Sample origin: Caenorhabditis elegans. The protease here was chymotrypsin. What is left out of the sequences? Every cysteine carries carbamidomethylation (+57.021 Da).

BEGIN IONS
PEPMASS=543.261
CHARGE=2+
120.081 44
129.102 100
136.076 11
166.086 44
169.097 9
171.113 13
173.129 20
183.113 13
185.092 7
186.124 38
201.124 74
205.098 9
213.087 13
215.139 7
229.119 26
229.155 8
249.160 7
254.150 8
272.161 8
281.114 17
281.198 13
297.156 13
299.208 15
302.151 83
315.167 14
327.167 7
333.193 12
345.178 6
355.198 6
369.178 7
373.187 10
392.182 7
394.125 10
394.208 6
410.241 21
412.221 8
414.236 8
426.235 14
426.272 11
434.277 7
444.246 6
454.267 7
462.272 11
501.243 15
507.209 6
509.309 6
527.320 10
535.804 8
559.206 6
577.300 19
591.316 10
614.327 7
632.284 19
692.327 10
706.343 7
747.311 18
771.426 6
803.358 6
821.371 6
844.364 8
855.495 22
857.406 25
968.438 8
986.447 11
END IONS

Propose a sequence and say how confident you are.
  VEGKIYDDF (99%)

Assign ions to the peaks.
* 120.08 = F immonium
* 136.08 = Y immonium
* 166.09 = y1
* 201.12 = a2
* 229.12 = b2
* 281.11 = y2
* 297.16 = int. EGK-H2O
* 299.21 = int. GKI
* 315.17 = int. EGK
* 392.18 = y6-NH3++
* 394.13 = int. YDD
* 394.21 = b7-H2O++
* 414.24 = b4
* 462.27 = int. GKIY
* 507.21 = int. IYDD
* 509.31 = b5-H2O
* 527.32 = b5
* 559.21 = y4
* 857.41 = y7
* 968.44 = y8-H2O
* 986.45 = y8

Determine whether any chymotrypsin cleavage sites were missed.
1; cleavage was missed after Y6.

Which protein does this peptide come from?
Aldehyde dehydrogenase domain-containing protein (alh-1, Q20780), residues 320 to 328.

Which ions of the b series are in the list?
b2, b4 and b5.